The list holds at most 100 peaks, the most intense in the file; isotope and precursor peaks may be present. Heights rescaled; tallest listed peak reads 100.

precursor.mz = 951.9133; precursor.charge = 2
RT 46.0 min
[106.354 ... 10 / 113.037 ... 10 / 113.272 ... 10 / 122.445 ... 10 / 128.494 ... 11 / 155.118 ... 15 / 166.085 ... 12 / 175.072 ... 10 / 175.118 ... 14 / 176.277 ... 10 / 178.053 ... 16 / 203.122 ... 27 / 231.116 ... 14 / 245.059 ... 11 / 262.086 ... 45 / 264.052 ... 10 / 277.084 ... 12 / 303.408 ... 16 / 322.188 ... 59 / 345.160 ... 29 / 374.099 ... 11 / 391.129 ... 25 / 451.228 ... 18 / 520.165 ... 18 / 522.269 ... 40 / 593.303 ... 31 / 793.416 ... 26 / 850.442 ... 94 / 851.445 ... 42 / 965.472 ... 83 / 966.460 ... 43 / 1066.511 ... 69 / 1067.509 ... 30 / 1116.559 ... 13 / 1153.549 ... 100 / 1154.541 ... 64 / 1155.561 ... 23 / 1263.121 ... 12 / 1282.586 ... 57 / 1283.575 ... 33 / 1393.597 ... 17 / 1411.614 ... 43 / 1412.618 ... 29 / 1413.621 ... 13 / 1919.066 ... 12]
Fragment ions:
ion	m/z
y_1	175.118
y_2	322.188
y_3	451.228
y_4	522.269
y_5	593.303
y_7	793.416
y_8	850.442
y_9	965.472
y_10	1066.511
y_11	1153.549
y_12	1282.586
y_13	1411.614
b_2	231.116
b_3	345.160
y_13-H2O	1393.597
a_2	203.122
int. NM[+15.9949]	262.086
int. M[+15.9949]E	277.084
int. NM[+15.9949]E	391.129
y_8+i	851.445
y_10+i	1067.509
y_13+i	1412.618
y_13+2i	1413.621
Possible peptides:
  VMNM[+15.9949]EESTN[+0.9840]GSLAAEFR, probability 99%
Modified residues: oxidation on M4 and deamidation on N9 | Chemical formula: C77H123N21O31S2 | Intensity explained: 71% | Bonds covered: 14 of 16 | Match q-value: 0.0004 | Protein: Signal transducer and activator of transcription 1-alpha/beta (STAT1, P42224) | Observed mass: 1901.812 Da | Stretches of unproven order: V1-M2, S11-L12

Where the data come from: The digesting enzyme was trypsin. Run on Q Exactive, fragmented with HCD.